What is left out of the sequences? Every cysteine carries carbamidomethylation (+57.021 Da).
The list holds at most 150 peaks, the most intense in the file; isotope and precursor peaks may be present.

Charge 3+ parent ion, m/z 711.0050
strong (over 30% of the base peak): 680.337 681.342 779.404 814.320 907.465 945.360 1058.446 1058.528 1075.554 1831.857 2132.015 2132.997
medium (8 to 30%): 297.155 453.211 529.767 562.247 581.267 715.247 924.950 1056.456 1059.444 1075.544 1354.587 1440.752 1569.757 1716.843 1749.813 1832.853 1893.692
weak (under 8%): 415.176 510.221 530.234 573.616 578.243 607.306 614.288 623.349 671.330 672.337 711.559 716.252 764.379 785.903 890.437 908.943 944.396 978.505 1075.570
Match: no reliable match

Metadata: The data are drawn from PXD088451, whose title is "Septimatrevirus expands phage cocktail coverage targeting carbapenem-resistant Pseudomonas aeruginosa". Proteins extracted in SDT buffer at 95°C, FASP digestion with trypsin, peptides extracted with formic acid/acetonitrile into PEG-preloaded vials; nanoLC (RSLC, 2-column, 108 min) DDA on timsTOF HT. The proteins had been digested by trypsin. Measured on timsTOF HT.